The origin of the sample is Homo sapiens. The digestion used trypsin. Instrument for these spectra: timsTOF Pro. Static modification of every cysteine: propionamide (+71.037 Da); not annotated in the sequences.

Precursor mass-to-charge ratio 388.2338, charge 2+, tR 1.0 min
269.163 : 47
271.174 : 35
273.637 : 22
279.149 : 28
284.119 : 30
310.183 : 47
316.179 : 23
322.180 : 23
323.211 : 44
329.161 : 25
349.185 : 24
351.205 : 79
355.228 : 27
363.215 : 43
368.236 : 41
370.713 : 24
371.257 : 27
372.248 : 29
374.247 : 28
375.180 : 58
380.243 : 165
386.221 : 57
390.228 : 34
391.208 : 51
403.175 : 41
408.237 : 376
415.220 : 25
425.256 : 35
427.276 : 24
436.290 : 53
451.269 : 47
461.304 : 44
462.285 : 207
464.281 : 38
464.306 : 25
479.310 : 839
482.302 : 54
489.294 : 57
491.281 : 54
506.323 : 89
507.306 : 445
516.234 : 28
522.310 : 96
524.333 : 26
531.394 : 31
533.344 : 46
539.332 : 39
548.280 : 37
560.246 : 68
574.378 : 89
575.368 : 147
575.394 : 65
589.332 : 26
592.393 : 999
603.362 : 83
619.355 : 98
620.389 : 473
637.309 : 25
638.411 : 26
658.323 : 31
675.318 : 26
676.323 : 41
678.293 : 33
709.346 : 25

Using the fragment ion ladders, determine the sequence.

At charge 2+, a precursor m/z of 388.2338 gives a neutral mass of 774.453 Da.

Start at 19.018 (water plus a proton) and follow the y series from the C-terminus:
y2 269.163: +250.145 = maybe H + L/I; order not shown
y3 368.236: +99.073 = V
y4 425.256: +57.020 = G
y5 522.310: +97.054 = P
y6 619.355: +97.045 = P
Step from the final y ion to the whole peptide (MH+): 156.11 = R

Starting from a proton (1.007), the b series reads from the N-terminus:
b ion 408.237: +407.230 = a gap (residues unknown)
b ion 507.306: +99.069 = V
b ion 620.389: +113.083 = L/I
What remains between the final b ion and the whole peptide (MH+, less water)? 137.06 = H

Peptide match RPPGVLH; calc. mass 774.450 Da. Caveat: nothing in these steps tells L from I.

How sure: 0.99
Ions assigned:
269.163  y2
310.183  y6++
351.205  internal PPGV
368.236  y3
380.243  a4
390.228  b4-H2O
391.208  b4-NH3
408.237  b4
425.256  y4
479.310  a5
489.294  b5-H2O
507.306  b5
522.310  y5
592.393  a6
603.362  b6-NH3
619.355  y6
620.389  b6